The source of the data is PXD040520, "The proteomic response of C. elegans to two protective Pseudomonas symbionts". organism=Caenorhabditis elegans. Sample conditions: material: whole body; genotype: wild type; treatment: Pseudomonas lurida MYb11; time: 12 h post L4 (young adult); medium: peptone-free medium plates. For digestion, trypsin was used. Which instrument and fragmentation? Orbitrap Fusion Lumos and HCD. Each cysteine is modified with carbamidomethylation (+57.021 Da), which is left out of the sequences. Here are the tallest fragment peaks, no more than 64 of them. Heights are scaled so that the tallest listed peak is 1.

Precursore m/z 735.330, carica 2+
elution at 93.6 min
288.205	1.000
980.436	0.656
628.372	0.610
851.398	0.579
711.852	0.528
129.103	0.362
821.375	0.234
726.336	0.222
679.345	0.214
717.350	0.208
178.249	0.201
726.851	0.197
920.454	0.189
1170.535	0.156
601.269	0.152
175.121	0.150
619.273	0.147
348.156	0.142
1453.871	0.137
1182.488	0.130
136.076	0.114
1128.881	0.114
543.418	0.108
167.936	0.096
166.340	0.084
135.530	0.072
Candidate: [Gln->pyro-Glu]-QSYKEGDEFDIR
Conf.: fairly high
Not ruled out: nothing close
Formula: C64H92N16O24
Calculated monoisotopic mass: 1468.6470 Da
Share of listed intensity explained: 48%
Backbone bonds with an ion: 5 of 11
Source protein: Galectin (C53D6.7, Q18813)
Residues: 116-127
Organism: Caenorhabditis elegans
Order not fixed by the main ion series: Q1-K4, G6-D7, E8-D10
Peak annotations:
mz,ion
175.121,y1 +R
288.205,y2 +I
679.345,y5 +EFD
851.398,y7 +GD
980.436,y8 +E
619.273,b5
601.269,b5-18
726.336,precursor-18^2
136.076,Y immonium